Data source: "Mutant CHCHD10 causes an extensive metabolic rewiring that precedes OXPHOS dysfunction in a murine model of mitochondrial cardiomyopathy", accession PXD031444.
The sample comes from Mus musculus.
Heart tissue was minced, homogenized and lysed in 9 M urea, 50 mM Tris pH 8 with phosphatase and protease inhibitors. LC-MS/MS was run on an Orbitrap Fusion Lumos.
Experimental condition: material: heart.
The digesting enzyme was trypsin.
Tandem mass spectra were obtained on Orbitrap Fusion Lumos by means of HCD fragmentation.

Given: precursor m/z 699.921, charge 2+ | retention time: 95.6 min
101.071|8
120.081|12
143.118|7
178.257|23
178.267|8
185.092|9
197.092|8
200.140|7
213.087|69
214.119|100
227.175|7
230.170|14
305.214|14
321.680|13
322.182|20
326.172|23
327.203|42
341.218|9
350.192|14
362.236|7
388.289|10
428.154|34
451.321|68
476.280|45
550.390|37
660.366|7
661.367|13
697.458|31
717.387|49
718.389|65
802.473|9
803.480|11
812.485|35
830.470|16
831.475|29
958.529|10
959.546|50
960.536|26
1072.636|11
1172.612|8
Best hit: VNILFDFVK(+304.21)
Confidence: confident
Chemical formula: C62[13C]7H108N12[15N]2O16; Calculated mass: 1397.8243 Da; Intensity explained: 43%; Bonds covered: 7 of 8; Precursor neutral mass: 1397.827 Da
Peak labels: 451.32 y1+; 550.39 y2+; 697.46 y3+; 812.49 y4+; 959.55 y5+; 1072.64 y6+; 214.12 b2+; 327.20 b3+; 197.09 b2-NH3+; 227.18 internal IL; 341.22 internal NIL; 120.08 immonium F; 305.21 intact tag